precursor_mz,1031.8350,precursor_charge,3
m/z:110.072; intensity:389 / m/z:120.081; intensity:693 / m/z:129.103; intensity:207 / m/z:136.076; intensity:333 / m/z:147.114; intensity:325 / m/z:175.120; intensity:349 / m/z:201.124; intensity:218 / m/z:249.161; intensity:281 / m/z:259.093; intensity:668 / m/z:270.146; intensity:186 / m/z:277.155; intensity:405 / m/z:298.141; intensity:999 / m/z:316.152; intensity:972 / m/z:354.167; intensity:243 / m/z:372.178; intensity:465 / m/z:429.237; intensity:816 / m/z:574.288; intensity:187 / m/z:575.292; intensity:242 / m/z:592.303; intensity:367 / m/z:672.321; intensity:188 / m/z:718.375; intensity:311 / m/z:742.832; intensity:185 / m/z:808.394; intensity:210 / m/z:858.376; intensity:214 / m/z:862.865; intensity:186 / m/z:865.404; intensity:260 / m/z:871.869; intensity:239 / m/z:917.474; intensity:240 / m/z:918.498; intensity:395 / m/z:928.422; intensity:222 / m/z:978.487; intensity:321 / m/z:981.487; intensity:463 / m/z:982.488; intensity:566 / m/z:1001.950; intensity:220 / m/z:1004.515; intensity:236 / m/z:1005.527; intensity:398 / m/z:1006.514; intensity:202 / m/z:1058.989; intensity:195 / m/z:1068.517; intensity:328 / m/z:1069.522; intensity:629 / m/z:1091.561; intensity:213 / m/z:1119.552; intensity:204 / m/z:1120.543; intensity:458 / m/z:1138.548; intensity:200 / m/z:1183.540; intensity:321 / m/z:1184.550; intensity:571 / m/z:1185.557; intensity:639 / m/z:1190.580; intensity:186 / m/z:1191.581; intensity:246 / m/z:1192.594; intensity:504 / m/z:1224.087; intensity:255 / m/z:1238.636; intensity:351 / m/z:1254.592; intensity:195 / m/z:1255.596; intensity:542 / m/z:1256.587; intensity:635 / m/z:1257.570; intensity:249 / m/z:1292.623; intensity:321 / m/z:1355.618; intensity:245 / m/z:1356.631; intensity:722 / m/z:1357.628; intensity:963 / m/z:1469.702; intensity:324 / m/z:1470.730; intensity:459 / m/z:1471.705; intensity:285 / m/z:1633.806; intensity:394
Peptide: EELFQGDAFHQSDTHIFIIM[+15.9949]GASGDLAK (prob. 0.90)
Elemental formula: C137H205N35O45S | Monoisotopic mass: 3092.4550 Da | Explained intensity: 27% | Cleavages seen: 10 of 27 | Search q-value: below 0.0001 | From protein: Glucose-6-phosphate 1-dehydrogenase (G6PD, P11413) | Organism: Homo sapiens | Order taken from the database: F4-Q5, G6-H15, G21-A27
Peaks accounted for:
m/z 110.07: imm(H)
m/z 120.08: imm(F)
m/z 129.10: y1-H2O
m/z 147.11: y1
m/z 201.12: y2-NH3
m/z 259.09: b2
m/z 354.17: b3-H2O
m/z 372.18: b3
m/z 429.24: y4-NH3
m/z 718.38: y8
m/z 862.87: b15-H2O(2+)
m/z 865.40: y9
m/z 871.87: b15(2+)
m/z 928.42: b16(2+)
m/z 978.49: y10
m/z 1001.95: b17(2+)
m/z 1091.56: y11
m/z 1224.09: y23(2+)
m/z 1238.64: y12
Looks chimeric with: DSIIYLTADSPNVM[+15.9949]TTFR (2+), giving y1 175.12, b3 316.15, y8 981.49, y9 1068.52, y10 1183.54, y12 1355.62

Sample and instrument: Species sampled: Homo sapiens. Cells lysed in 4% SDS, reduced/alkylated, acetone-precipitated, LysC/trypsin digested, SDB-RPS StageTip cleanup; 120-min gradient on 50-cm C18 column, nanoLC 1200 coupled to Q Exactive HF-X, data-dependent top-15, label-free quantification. Sample conditions: strain: U-2 OS; material: cells. Digestion of the proteins employed trypsin. Fragmentation mode: HCD.